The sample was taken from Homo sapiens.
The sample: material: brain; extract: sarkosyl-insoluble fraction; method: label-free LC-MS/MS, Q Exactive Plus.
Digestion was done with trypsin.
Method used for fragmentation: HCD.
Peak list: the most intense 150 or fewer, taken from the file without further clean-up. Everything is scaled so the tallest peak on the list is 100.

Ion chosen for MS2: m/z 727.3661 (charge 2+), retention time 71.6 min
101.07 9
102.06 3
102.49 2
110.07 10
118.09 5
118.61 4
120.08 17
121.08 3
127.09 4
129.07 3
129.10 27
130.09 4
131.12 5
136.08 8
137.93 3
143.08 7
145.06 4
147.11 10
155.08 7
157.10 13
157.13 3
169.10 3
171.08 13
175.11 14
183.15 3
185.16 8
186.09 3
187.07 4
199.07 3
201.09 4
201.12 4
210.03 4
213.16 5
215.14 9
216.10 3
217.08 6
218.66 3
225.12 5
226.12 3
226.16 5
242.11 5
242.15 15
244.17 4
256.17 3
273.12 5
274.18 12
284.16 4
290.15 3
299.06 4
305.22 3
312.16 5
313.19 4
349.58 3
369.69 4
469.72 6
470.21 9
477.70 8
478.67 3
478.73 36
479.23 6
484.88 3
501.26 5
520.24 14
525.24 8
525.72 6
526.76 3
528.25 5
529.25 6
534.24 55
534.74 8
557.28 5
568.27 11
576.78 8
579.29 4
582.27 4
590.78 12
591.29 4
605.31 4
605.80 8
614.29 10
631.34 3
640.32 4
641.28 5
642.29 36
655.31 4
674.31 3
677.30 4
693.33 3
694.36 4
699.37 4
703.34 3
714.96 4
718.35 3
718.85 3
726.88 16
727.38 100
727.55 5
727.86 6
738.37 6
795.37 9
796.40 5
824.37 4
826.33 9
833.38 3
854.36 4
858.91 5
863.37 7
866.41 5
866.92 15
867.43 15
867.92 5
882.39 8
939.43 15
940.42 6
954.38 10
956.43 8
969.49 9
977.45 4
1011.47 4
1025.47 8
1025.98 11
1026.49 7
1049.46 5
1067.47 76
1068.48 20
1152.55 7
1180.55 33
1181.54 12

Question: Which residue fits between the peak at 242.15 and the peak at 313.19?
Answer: The step is 71.04; alanine (A) has residue mass 71.04 and matches it.

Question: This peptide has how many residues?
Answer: Its length is 14 residues.

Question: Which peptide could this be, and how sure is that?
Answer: IQAEHSESGQLVGV 99%

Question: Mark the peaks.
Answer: b10 1067.47 | b10 2+ 534.24 | b11 1180.55 | b10 13C 1068.48 | b9 939.43 | b2 242.15 | y2 175.11 | y2-H2O 157.10 | b11 2+ 590.78 | y3 274.18 | H immonium 110.07 | b7 795.37 | b9 2+ 470.21 | Q immonium 101.07 | b8 882.39 | b10 2+ 13C 534.74 | b10-H2O 2+ 525.24 | b10-NH3 2+ 525.72 | y1 118.09 | b10-H2O 1049.46 | int SGQ 273.12 | b2-NH3 225.12 | b5 579.29 | b11 2+ 13C 591.29 | b3 313.19 | b11-NH3 2+ 582.27 | b12 2+ 640.32 | E immonium 102.06 | y3-H2O 256.17